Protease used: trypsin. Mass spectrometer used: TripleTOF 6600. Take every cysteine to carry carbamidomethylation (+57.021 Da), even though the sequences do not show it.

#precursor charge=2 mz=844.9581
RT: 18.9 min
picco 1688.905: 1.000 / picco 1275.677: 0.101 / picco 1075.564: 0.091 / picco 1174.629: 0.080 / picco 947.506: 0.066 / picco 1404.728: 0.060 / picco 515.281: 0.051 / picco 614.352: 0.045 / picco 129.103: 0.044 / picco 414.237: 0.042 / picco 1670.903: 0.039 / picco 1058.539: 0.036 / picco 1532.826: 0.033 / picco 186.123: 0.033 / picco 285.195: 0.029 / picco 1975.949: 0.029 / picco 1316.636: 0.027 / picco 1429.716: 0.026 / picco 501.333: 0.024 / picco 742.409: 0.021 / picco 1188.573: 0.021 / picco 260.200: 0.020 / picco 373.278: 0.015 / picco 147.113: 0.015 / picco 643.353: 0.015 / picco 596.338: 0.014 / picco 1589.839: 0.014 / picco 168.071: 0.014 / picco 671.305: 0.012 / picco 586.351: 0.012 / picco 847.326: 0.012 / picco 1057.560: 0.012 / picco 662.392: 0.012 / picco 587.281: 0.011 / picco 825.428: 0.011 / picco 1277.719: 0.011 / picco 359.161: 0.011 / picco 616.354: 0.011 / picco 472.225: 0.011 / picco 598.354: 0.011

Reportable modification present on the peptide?
The answer is no.

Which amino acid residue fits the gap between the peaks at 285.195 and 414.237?
Measured gap 129.042 versus residue mass 129.043: a match to glutamate (E).

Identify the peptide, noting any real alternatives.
{"VGKETVQTTEDQILK": "99%"}

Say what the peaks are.
129.103 a2
147.113 y1
186.123 internal GK
260.200 y2
285.195 b3
373.278 y3
414.237 b4
501.333 y4
515.281 b5
596.338 b6-18
598.354 y5-18
614.352 b6
742.409 b7
947.506 y8
1057.560 y9-18
1058.539 y9-17
1075.564 y9
1174.629 y10
1188.573 b11
1275.677 y11
1316.636 b12
1404.728 y12
1429.716 b13
1532.826 y13
1589.839 y14
1688.905 parent

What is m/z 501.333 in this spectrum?
Ion: y4. m/z: 501.333. Corresponds to the last 4 residues (QILK), charge 1+.

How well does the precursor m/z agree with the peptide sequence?
A theoretical m/z of 844.9569 puts the error at +1.4 ppm.

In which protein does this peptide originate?
Vinculin (VCL, P18206, Homo sapiens), residues 57 to 71.